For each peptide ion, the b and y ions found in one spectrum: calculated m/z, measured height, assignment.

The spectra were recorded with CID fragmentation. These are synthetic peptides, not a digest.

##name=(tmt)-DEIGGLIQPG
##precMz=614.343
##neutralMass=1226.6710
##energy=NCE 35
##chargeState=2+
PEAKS
173.092(40) (y2);
301.151(70) (y3);
345.197(30) (b1);
414.235(20) (y4);
527.319(20) (y5);
584.340(30) (y6);
587.324(50) (b3);
641.362(10) (y7);
701.367(40) (b5);
814.451(290) (b6);
883.488(10) (y9);
927.535(280) (b7);
1055.593(999) (b8)
$$$$

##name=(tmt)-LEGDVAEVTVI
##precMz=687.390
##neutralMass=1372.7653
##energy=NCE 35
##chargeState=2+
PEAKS
343.254(59) (b1);
472.297(118) (b2);
631.366(999) (y6);
1031.526(59) (y10);
1042.562(118) (b8);
1143.609(59) (b9)
$$$$

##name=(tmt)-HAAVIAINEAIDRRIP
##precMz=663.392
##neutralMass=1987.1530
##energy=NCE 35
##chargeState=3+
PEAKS
229.155(38) (y2);
255.155(38) (b3 2+);
271.182(845) (y4 2+);
304.690(115) (b4 2+);
328.696(38) (y5 2+);
361.232(192) (b5 2+);
367.229(173) (b1);
385.256(115) (y3);
396.750(192) (b6 2+);
420.756(250) (y7 2+);
438.266(173) (b2);
453.292(77) (b7 2+);
485.277(77) (y8 2+);
509.303(269) (b3);
510.314(173) (b8 2+);
541.357(365) (y4);
542.299(250) (y9 2+);
574.835(442) (b9 2+);
598.841(384) (y10 2+);
608.372(634) (b4);
610.353(269) (b10 2+);
634.359(519) (y11 2+);
656.384(77) (y5);
666.896(19) (b11 2+);
690.902(154) (y12 2+);
721.456(250) (b5);
724.409(211) (b12 2+);
740.436(211) (y13 2+);
769.468(96) (y6);
775.954(269) (y14 2+);
792.493(327) (b6);
802.460(231) (b13 2+);
811.473(999) (y15 2+);
840.505(96) (y7);
880.510(423) (b14 2+);
905.577(173) (b7);
937.052(96) (b15 2+);
969.548(38) (y8);
1019.620(38) (b8);
1083.591(38) (y9);
1148.662(58) (b9);
1219.700(38) (b10);
1332.784(19) (b11);
1447.811(269) (b12)
$$$$

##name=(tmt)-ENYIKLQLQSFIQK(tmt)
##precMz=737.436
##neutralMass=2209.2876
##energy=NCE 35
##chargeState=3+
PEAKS
359.213(100) (b1);
376.276(190) (y1);
439.253(400) (b5 2+);
473.256(20) (b2);
490.292(70) (y6 2+);
495.795(20) (b6 2+);
504.334(200) (y2);
559.824(20) (b7 2+);
617.418(999) (y3);
636.319(50) (b3);
723.911(70) (b10 2+);
731.453(90) (y10 2+);
749.403(30) (b4);
764.487(20) (y4);
787.995(589) (y11 2+);
797.446(20) (b11 2+);
853.988(30) (b12 2+);
877.498(190) (b5);
918.017(120) (b13 2+);
926.548(260) (y13 2+);
979.577(360) (y6);
1092.661(70) (y7);
1231.725(10) (b8);
1333.804(60) (y9);
1461.899(10) (y10)
$$$$

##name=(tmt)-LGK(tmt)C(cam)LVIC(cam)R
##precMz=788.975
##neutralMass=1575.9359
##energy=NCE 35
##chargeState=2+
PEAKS
274.155(20) (y4 2+);
335.150(50) (y2);
343.254(120) (b1);
400.276(20) (b2);
448.234(90) (y3);
459.286(40) (b4 2+);
515.828(140) (b5 2+);
547.302(80) (y4);
565.362(440) (b6 2+);
589.341(30) (y7 2+);
617.852(200) (y8 2+);
621.904(330) (b7 2+);
660.386(80) (y5);
701.919(360) (b8 2+);
757.534(999) (b3);
820.417(100) (y6);
917.564(30) (b4);
1030.648(110) (b5);
1129.717(200) (b6);
1177.675(30) (y7);
1234.696(300) (y8);
1242.801(150) (b7);
1402.831(190) (b8)
$$$$

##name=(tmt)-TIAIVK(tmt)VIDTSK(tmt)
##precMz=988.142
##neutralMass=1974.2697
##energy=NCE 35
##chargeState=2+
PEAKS
331.218(30) (b1);
376.276(619) (y1);
444.302(90) (b2);
463.308(70) (y2);
515.339(290) (b3);
564.355(839) (y3);
592.413(100) (b7 2+);
628.423(250) (b4);
648.955(50) (b8 2+);
674.434(90) (y8 2+);
679.382(210) (y4);
706.468(360) (b9 2+);
727.492(240) (b5);
730.976(210) (y9 2+);
756.992(110) (b10 2+);
766.495(20) (y10 2+);
792.466(150) (y5);
800.508(150) (b11 2+);
823.037(130) (y11 2+);
891.535(280) (y6);
1084.749(120) (b6);
1183.818(320) (b7);
1248.793(160) (y7);
1296.902(110) (b8);
1347.861(220) (y8);
1411.929(999) (b9);
1460.945(90) (y9);
1512.977(60) (b10);
1531.982(150) (y10);
1600.009(90) (b11);
1645.066(30) (y11)
$$$$

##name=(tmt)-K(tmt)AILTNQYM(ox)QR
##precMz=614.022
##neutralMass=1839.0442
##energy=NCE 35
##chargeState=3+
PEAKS
329.736(285) (b2 2+);
386.278(571) (b3 2+);
442.820(428) (b4 2+);
493.344(143) (b5 2+);
550.366(285) (b6 2+);
587.428(999) (b1);
695.927(285) (b8 2+);
769.444(143) (b9 2+)
$$$$

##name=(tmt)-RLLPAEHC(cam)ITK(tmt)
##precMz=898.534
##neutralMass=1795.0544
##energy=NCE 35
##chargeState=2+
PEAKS
376.276(310) (y1);
386.271(69) (b1);
455.290(34) (b6 2+);
477.323(310) (y2);
499.355(138) (b2);
590.407(276) (y3);
592.818(34) (y8 2+);
603.834(69) (b8 2+);
612.439(448) (b3);
649.360(69) (y9 2+);
660.376(103) (b9 2+);
709.492(138) (b4);
710.900(69) (b10 2+);
750.438(413) (y4);
780.529(241) (b5);
887.497(655) (y5);
909.572(586) (b6);
1016.540(69) (y6);
1046.631(138) (b7);
1087.577(103) (y7);
1184.630(999) (y8);
1206.661(34) (b8);
1297.714(138) (y9);
1319.745(207) (b9);
1410.798(310) (y10);
1420.793(103) (b10)
$$$$

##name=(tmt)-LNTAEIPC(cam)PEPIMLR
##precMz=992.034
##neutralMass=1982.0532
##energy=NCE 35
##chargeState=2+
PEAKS
343.254(60) (b1);
419.243(10) (y3);
457.297(70) (b2);
558.345(150) (b3);
629.382(450) (y5);
713.365(10) (y12 2+);
758.425(869) (y6);
820.910(10) (y14 2+);
855.476(130) (y7);
871.509(739) (b6);
968.561(50) (b7);
1015.506(40) (y8);
1112.559(999) (y9);
1128.592(80) (b8);
1225.645(250) (y10);
1354.686(250) (y11);
1425.723(130) (y12);
1526.771(70) (y13);
1564.824(20) (b12);
1640.813(130) (y14);
1695.865(10) (b13);
1808.949(40) (b14)
$$$$

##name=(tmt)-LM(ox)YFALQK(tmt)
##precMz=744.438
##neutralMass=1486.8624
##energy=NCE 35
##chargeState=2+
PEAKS
343.254(999) (b1);
344.731(80) (y4 2+);
376.276(939) (y1);
490.290(420) (b2);
499.797(90) (y6 2+);
504.334(939) (y2);
573.315(60) (y7 2+);
617.418(849) (y3);
653.353(400) (b3);
688.456(979) (y4);
800.421(450) (b4);
835.524(859) (y5);
871.459(450) (b5);
984.543(460) (b6);
998.587(839) (y6);
1112.601(430) (b7);
1145.623(599) (y7)
$$$$

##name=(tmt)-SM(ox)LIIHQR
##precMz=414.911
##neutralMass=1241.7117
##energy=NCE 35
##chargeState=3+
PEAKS
175.119(60) (y1);
220.622(210) (y3 2+);
277.164(240) (y4 2+);
303.178(200) (y2);
317.202(30) (b1);
333.706(70) (y5 2+);
390.248(60) (y6 2+);
440.236(749) (y3);
464.238(320) (b2);
470.778(100) (b6 2+);
534.807(50) (b7 2+);
553.320(999) (y4);
577.322(819) (b3);
666.405(120) (y5);
690.406(290) (b4);
779.489(10) (y6);
803.490(70) (b5)
$$$$